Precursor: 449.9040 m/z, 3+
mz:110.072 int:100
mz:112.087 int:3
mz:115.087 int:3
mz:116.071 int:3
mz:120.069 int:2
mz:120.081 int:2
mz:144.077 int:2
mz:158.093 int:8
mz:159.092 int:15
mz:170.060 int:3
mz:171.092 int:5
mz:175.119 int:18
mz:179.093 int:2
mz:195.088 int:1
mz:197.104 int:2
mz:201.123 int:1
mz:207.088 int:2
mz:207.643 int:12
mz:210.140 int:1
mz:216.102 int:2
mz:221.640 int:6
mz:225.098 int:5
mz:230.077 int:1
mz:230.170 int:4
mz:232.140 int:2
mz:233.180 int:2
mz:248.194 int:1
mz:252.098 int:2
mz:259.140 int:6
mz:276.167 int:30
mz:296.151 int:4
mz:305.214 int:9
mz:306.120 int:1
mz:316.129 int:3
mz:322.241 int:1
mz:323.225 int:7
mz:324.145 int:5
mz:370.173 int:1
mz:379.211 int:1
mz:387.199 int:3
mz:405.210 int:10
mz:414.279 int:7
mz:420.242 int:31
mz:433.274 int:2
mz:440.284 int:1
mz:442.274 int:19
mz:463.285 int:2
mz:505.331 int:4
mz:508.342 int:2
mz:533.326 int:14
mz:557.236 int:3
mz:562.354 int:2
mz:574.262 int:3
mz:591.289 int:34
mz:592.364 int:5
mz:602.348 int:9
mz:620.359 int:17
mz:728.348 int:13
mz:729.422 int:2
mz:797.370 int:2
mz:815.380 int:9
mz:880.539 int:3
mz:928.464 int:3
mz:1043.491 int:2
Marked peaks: imm H at 110.072 | y4 at 591.289 | b1 at 420.242 | y2 at 276.167 | y1 at 175.119 | b3 at 620.359 | imm W at 159.092 | b2 at 533.326 | y5 at 728.348 | y3 at 405.210 | b3-H2O at 602.348 | y6 at 815.380 | cleaved tag at 305.214 | y1-NH3 at 158.093 | y2-NH3 at 259.140 | internal HW at 324.145 | a3 at 592.364 | internal SH at 225.098 | a2 at 505.331 | y4^2 at 296.151 | y7 at 928.464 | imm R-NH3 at 112.087 | internal WE at 316.129 | y4-NH3 at 574.262 | y3-H2O at 387.199 | internal SH-CO at 197.104 | internal SH-H2O at 207.088 | y6-H2O at 797.370 | internal LS at 201.123 | b4^2 at 379.211
ID: (+304.21)-DLSHWETR [firm, 99%]
Modifications: a TMTpro tag on the N-terminus; Chemical formula: C53[13C]7H91N15[15N]2O18; Error: -0.1 ppm; Intensity explained: 77%; Bonds covered: 7 of 7; Protein: Transport and Golgi organization protein 2 homolog (TANGO2, Q6ICL3); Organism: Homo sapiens; Measured neutral mass: 1346.690 Da

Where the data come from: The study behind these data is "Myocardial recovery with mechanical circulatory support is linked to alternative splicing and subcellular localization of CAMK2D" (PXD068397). Organism: Homo sapiens. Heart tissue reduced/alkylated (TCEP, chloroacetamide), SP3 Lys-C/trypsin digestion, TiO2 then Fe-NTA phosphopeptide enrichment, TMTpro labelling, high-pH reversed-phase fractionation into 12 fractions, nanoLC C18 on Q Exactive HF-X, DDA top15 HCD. The enzyme used for digestion was trypsin. The instrument used was Q Exactive HF-X. Where isotope peaks gave a fragment's charge, it was converted to its singly charged m/z.